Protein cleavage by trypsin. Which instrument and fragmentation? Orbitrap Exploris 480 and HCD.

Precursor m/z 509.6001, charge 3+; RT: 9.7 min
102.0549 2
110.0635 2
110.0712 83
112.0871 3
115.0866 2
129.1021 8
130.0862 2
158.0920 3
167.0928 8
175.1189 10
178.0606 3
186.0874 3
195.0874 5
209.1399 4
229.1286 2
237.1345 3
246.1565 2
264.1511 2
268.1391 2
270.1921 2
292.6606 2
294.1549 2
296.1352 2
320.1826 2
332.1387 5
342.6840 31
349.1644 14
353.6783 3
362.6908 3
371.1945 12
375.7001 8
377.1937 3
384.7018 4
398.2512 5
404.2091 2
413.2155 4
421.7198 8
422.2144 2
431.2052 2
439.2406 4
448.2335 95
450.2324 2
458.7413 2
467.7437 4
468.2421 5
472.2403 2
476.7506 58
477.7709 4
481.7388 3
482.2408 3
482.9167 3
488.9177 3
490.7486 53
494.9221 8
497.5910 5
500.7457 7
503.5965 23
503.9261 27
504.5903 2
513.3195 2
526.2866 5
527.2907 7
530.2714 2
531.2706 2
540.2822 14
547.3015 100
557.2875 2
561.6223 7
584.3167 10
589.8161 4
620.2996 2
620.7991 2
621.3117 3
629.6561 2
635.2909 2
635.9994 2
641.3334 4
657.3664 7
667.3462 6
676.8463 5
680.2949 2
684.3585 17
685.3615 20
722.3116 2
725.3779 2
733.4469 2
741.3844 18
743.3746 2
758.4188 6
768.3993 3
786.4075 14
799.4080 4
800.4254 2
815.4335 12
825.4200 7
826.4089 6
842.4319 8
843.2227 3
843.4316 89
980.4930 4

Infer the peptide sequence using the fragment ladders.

A precursor at m/z 509.6001 with charge 3+ means a neutral mass of 1525.778 Da.

y series, read from the C-terminus, beginning at water plus a proton (19.018):
y1 175.1189: +156.1011 = R
y2 246.1565: +71.0376 = A
y3 349.1644: +103.0079 = C
y4 448.2335: +99.0691 = V
y5 547.3015: +99.0680 = V
y6 684.3585: +137.0570 = H
y7 741.3844: +57.0259 = G
y8 842.4319: +101.0475 = T
Beyond the last y ion, up to the whole peptide (MH+): 684.35 = an open gap

b ions read from the N-terminal end; the starting point is a proton (1.007):
b2 270.1921: +269.1848 = a gap consistent with L/I + R
b3 398.2512: +128.0591 = Q
b4 527.2907: +129.0395 = E
b5 584.3167: +57.0260 = G
b6 685.3615: +101.0448 = T
b7 786.4075: +101.0460 = T
b8 843.4316: +57.0241 = G
b9 980.4930: +137.0614 = H

Partial sequence: <gap 269.1848>QEGTTGHVVCAR.

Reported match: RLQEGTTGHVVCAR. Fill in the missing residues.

RL accounts for the 269.1848 gap (calc. 269.185).
Its calculated mass is 1525.778 Da, and the precursor gives 1525.778.

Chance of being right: 99%
Marked peaks: 102.0549 [imm E], 110.0712 [imm H], 112.0871 [imm R-NH3], 158.0920 [y1-NH3], 167.0928 [internal GH-CO], 175.1189 [y1], 195.0874 [internal GH], 209.1399 [internal HV-CO], 229.1286 [y2-NH3], 237.1345 [internal HV], 246.1565 [y2], 264.1511 [b4^2], 270.1921 [b2], 292.6606 [b5^2], 294.1549 [internal GHV], 296.1352 [internal TGH], 332.1387 [y3-NH3], 342.6840 [y6^2], 349.1644 [y3], 371.1945 [y7^2], 384.7018 [b7-H2O^2], 398.2512 [b3], 413.2155 [b8-H2O^2], 421.7198 [y8^2], 422.2144 [b8^2], 431.2052 [y4-NH3], 448.2335 [y4], 472.2403 [y9^2], 481.7388 [b9-H2O^2], 482.2408 [b9-NH3^2], 490.7486 [b9^2], 500.7457 [y10^2], 503.5965 [prec-H2O^3], 503.9261 [prec-NH3^3], 527.2907 [b4], 530.2714 [y5-NH3], 531.2706 [b10-H2O^2], 540.2822 [b10^2], 547.3015 [y5], 584.3167 [b5], 589.8161 [b11^2], 620.2996 [y12-H2O^2], 620.7991 [y12-NH3^2], 641.3334 [b12^2], 657.3664 [a6], 667.3462 [b6-H2O], 676.8463 [b13^2], 684.3585 [y6], 685.3615 [b6], 741.3844 [y7], 758.4188 [a7], 768.3993 [b7-H2O], 786.4075 [b7], 815.4335 [a8], 825.4200 [b8-H2O], 826.4089 [b8-NH3], 842.4319 [y8], 843.4316 [b8], 980.4930 [b9]